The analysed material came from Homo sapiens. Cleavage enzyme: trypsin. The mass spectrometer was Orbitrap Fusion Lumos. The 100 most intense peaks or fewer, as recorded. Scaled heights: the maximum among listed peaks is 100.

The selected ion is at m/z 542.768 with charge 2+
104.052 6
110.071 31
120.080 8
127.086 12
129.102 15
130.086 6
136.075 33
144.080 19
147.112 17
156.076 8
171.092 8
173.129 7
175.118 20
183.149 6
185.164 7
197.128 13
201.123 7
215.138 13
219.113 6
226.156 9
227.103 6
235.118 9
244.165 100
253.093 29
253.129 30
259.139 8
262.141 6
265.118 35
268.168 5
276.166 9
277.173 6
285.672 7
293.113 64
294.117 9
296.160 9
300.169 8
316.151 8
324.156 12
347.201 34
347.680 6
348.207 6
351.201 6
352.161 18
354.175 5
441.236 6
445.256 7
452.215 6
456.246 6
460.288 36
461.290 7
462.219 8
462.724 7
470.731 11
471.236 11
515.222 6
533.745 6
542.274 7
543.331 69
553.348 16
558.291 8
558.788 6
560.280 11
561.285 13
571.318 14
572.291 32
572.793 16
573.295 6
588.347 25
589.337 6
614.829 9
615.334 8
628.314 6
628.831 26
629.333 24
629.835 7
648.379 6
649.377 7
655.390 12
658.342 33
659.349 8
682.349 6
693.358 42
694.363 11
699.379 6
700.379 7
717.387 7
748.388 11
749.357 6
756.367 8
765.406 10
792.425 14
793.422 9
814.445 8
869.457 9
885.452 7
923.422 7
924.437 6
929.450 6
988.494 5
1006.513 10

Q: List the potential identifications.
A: YEVPLETPH
Confidence: confident
Next best: n/a

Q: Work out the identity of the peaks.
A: 110.071 H immonium, 136.075 Y immonium, 156.076 y1, 235.118 y2-H2O, 253.129 y2, 265.118 a2, 293.113 b2, 294.117 b2 13C, 354.175 y3, 441.236 int(PLET), 693.358 y6, 694.363 y6 13C, 792.425 y7, 793.422 y7 13C, 929.450 b8